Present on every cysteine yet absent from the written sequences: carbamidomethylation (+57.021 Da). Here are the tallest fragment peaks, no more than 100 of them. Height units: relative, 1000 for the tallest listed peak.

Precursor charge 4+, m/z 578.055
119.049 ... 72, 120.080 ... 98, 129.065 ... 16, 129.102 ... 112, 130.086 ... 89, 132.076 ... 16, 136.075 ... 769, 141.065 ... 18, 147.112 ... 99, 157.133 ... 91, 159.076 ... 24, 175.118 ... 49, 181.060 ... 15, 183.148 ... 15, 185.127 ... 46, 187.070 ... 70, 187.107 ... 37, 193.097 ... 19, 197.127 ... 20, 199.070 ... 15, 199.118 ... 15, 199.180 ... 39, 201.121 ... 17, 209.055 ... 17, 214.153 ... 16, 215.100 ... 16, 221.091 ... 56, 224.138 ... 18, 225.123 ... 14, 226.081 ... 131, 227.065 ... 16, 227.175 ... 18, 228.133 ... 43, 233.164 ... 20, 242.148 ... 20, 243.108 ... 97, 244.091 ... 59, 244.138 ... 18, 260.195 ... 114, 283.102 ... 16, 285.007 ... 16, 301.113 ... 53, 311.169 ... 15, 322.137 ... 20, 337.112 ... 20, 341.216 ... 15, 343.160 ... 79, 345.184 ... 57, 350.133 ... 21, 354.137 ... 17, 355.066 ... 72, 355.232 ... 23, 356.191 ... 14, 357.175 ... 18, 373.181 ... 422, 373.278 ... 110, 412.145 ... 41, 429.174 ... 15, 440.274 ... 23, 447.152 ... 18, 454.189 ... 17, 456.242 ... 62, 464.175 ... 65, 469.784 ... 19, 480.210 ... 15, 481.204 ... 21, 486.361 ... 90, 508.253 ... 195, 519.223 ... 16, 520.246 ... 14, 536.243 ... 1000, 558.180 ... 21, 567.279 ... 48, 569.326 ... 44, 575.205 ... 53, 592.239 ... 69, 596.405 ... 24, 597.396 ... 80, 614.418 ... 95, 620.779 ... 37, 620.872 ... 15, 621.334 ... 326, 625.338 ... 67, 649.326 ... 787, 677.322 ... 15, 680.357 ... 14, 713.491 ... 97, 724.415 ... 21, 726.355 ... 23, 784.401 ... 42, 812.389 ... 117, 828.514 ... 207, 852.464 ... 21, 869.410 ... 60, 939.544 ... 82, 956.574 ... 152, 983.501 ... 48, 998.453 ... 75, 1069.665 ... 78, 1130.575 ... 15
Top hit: RSEYIYGENQLQDVQILLK (0.99)
Mods: none | Protein match: UBX domain-containing protein 2B (UBXN2B, Q14CS0) | Position in protein: 129-147 | Stretches of unproven order: R1-S2, N9-Q10
Peak annotations: 536.243 is b4 | 649.326 is b5 | 136.075 is immonium Y | 373.181 is b3 | 621.334 is a5 | 828.514 is y7 | 956.574 is y8 | 226.081 is internal EN-H2O | 812.389 is b6 | 260.195 is y2 | 129.102 is y1-H2O | 373.278 is y3 | 147.112 is y1 | 243.108 is internal NQ | 713.491 is y6 | 614.418 is y5 | 486.361 is y4 | 130.086 is y1-NH3 | 939.544 is y8-NH3 | 597.396 is y5-NH3 | 343.160 is internal QDV | 998.453 is b8 | 187.070 is internal GE | 464.175 is internal YGEN | 456.242 is internal LQDV | 869.410 is b7 | 244.091 is internal EN | 345.184 is a3 | 221.091 is internal YG | 301.113 is internal GEN | 228.133 is internal VQ | 199.180 is internal IL-CO | 187.107 is internal DV-CO | 620.779 is b10++ | 159.076 is internal GE-CO | 355.232 is internal QIL | 350.133 is internal YGE | 242.148 is internal QL | 469.784 is y8-H2O++ | 193.097 is internal YG-CO | 357.175 is internal LQD | 244.138 is b2 | 227.175 is internal IL | 215.100 is internal DV | 283.102 is internal GEN-H2O | 214.153 is internal QL-CO | 429.174 is internal GENQ | 341.216 is internal VQI | 677.322 is b11++ | 356.191 is internal NQL

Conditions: The sample was prepared from Homo sapiens. Proteins were subjected to digestion with trypsin. Fragmentation: HCD.